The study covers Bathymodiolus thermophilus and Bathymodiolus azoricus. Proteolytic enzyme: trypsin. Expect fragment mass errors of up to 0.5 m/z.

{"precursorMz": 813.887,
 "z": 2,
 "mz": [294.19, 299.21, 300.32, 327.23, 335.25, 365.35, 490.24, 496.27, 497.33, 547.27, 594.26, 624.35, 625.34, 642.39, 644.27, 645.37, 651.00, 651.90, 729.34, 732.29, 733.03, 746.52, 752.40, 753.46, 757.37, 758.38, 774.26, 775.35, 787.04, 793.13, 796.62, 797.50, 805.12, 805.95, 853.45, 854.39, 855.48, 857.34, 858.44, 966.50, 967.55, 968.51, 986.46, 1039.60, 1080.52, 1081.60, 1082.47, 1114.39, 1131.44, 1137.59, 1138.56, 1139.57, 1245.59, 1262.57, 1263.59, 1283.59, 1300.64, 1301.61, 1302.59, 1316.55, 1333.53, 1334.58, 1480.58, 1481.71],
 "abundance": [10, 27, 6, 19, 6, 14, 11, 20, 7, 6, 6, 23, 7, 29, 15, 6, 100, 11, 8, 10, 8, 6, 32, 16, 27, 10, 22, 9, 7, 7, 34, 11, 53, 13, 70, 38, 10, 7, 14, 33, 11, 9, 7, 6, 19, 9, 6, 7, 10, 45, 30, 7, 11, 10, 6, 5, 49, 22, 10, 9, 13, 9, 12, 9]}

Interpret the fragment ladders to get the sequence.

The precursor ion (m/z 813.887, charge 2+) has a neutral mass of 1625.759 Da.

y series, read from the C-terminus, starting from water plus a proton (19.018):
y2 294.19: +275.17 = a gap consistent with F + K/Q, or K/Q + M(+15.99)
y3 365.35: +71.16 = A
y4 496.27: +130.92 = M
y5 624.35: +128.08 = K/Q
y6 752.40: +128.05 = K/Q
y7 853.45: +101.05 = T
y8 966.50: +113.05 = L/I
y9 1080.52: +114.02 = N
y10 1137.59: +57.07 = G
y11 1300.64: +163.05 = Y
Spacing between the final y ion and MH+: 326.13 = possibly Y + Y

In the b series, reading runs from the N-terminus and begins at a proton (1.007):
b2 327.23: +326.22 = possibly Y + Y
b3 490.24: +163.01 = Y
b4 547.27: +57.03 = G
b6 774.26: +226.99 = a gap consistent with A + R, or K/Q + V, or L/I + N
b ion 1131.44: +357.18 = a gap of unknown composition
b ion 1262.57: +131.13 = M
b ion 1333.53: +70.96 = A
b ion 1480.58: +147.05 = F
Remaining mass between the last b ion and MH+ - H2O: 128.18 = K/Q

These steps get as far as [gap 326.22]YGNLT(K/Q)(K/Q)MAF(K/Q), leaving the gaps open. L is written for L/I.

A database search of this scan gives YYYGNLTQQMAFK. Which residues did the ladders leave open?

YY weighs 326.127, for the gap of 326.22.
Calculated mass 1625.755 Da; observed 1625.759 Da.

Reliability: near certain
Fragment annotation: 651.00: y11++, 853.45: y7, 805.12: parent-H2O++, 1300.64: y11, 1137.59: y10, 854.39: y7 isotope, 966.50: y8, 752.40: y6, 1138.56: y10 isotope, 757.37: b6-NH3, 299.21: a2, 624.35: y5, 1301.61: y11 isotope, 774.26: b6, 496.27: y4, 327.23: b2, 1080.52: y9, 753.46: y6 isotope, 644.27: b5-NH3, 365.35: y3, 858.44: b7-NH3, 1333.53: b11, 1480.58: b12, 967.55: y8 isotope, 490.24: b3, 1245.59: b10-NH3, 1262.57: b10, 758.38: b6-NH3 isotope, 1131.44: b9, 294.19: y2, 732.29: y12++, 775.35: b6 isotope, 1316.55: b11-NH3, 1481.71: b12 isotope, 1081.60: y9 isotope, 1334.58: b11 isotope, 986.46: b8-NH3, 857.34: b7-H2O, 497.33: y4 isotope, 625.34: y5 isotope, 1114.39: b9-NH3, 645.37: b5-NH3 isotope, 1263.59: b10 isotope, 547.27: b4, 1283.59: y11-NH3